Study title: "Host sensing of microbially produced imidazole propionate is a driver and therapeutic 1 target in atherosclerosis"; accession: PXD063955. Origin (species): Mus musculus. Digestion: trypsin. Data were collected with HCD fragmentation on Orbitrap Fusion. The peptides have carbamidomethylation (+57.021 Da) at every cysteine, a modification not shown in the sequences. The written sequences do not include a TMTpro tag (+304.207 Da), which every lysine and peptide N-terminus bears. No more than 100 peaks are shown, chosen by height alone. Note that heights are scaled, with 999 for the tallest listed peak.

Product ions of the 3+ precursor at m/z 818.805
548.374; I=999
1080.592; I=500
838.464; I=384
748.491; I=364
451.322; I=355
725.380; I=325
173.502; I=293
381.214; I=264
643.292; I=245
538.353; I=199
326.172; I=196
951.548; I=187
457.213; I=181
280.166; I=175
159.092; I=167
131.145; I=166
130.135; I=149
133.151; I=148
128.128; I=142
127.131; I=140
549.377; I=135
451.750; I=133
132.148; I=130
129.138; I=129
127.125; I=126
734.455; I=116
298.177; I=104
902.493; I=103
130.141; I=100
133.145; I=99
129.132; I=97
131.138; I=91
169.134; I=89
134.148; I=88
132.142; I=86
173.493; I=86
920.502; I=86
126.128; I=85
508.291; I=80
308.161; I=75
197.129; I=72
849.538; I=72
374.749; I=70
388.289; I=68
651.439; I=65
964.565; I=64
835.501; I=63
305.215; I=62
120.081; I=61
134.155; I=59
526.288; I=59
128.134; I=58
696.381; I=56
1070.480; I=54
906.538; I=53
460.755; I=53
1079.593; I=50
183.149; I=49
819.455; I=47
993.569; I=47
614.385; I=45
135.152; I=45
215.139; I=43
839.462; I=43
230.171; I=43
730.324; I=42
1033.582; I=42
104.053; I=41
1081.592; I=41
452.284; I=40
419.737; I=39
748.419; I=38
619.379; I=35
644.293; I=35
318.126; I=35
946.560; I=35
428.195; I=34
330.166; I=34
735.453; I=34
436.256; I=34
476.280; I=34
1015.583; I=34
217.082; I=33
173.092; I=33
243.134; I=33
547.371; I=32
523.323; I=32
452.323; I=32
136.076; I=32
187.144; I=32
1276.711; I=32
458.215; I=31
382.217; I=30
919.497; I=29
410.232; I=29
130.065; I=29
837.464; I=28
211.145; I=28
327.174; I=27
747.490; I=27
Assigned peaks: 120.081 = F immonium; 126.128 = reporter ion; 127.125 = reporter ion; 127.131 = reporter ion; 128.128 = reporter ion; 128.134 = reporter ion; 129.132 = reporter ion; 129.138 = reporter ion; 130.135 = reporter ion; 130.141 = reporter ion; 131.138 = reporter ion; 131.145 = reporter ion; 132.142 = reporter ion; 132.148 = reporter ion; 133.145 = reporter ion; 133.151 = reporter ion; 134.148 = reporter ion; 134.155 = reporter ion; 135.152 = reporter ion; 280.166 = int. PVT-H2O; 298.177 = int. PVT; 305.215 = tag ion; 308.161 = int. EPV-H2O; 326.172 = int. EPV; 327.174 = int. EPV M+1; 330.166 = int. TLD; 374.749 = y4^2; 451.322 = y1; 452.284 = b1; 452.323 = y1 M+1; 523.323 = b2; 526.288 = int. PVTLD; 538.353 = y2; 651.439 = y3; 725.380 = b4; 748.491 = y4; 838.464 = b5; 839.462 = b5 M+1; 849.538 = y5; 946.560 = y6-H2O; 951.548 = b6; 964.565 = y6; 1080.592 = b7; 1081.592 = b7 M+1; 1276.711 = b9
Candidate: FASDLIEPVTLDTPLSK
Conf.: 99%
Next best: -
Modifications: only the fixed ones
Molecular formula: C100[13C]14H186N20[15N]4O34
Monoisotopic mass: 2453.3914 Da
Explained intensity: 55%
From protein: Telomere-associated protein RIF1 (Rif1, Q6PR54)
Location: 2347-2363
Taxon: Mus musculus
Neutral mass: 2453.393 Da
Residues the ladder does not order: S3-D4, P8-V9, T10-L11